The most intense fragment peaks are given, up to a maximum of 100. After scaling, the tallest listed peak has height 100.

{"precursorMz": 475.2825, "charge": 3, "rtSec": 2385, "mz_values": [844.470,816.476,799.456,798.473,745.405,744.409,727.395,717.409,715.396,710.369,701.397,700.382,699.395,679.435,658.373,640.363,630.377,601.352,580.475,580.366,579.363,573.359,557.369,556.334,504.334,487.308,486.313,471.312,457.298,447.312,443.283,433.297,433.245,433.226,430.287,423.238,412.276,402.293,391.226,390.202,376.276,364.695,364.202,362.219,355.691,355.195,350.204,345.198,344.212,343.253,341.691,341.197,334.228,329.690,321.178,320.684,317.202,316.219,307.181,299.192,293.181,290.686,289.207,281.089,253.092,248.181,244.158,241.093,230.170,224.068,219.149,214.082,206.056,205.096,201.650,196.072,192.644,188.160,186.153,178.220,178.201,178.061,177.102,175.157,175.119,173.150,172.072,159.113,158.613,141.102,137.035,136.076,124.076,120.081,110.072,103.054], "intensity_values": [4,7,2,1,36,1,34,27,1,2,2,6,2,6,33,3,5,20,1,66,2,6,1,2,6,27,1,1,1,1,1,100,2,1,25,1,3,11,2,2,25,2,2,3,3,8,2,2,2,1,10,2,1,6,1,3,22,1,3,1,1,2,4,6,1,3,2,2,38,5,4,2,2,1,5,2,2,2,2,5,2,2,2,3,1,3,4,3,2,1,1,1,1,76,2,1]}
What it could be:
* [TMT6plex]-SIGNGSVFGK[TMT6plex]: confident, 99%
Calculated monoisotopic mass: 1422.8237 Da | Precursor error: +1.4 ppm | Explained intensity: 78% | Bonds covered: 9 of 9 | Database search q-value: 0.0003 | Species: Mus musculus | Observed mass: 1422.826 Da
What each peak is: 376.276: y1+ | 433.297: y2+ | 580.366: y3+ | 290.686: y3++ | 679.435: y4+ | 317.202: b1+ | 430.287: b2+ | 487.308: b3+ | 601.352: b4+ | 658.373: b5+ | 745.405: b6+ | 844.470: b7+ | 412.276: b2-H2O+ | 640.363: b5-H2O+ | 727.395: b6-H2O+ | 289.207: a1+ | 402.293: a2+ | 573.359: a4+ | 630.377: a5+ | 717.409: a6+ | 816.476: a7+ | 172.072: internal GN | 177.102: internal FG-CO | 205.096: internal FG | 120.081: immonium F | 230.170: intact tag

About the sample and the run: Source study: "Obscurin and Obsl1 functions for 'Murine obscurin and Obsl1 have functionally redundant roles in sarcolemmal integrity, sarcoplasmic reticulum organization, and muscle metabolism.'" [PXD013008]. The origin of the sample is Mus musculus. Conditions of this sample: run type: fraction series; material: soleus muscle. The digesting enzyme was trypsin. Note that the data were acquired on LTQ Orbitrap Elite with HCD fragmentation.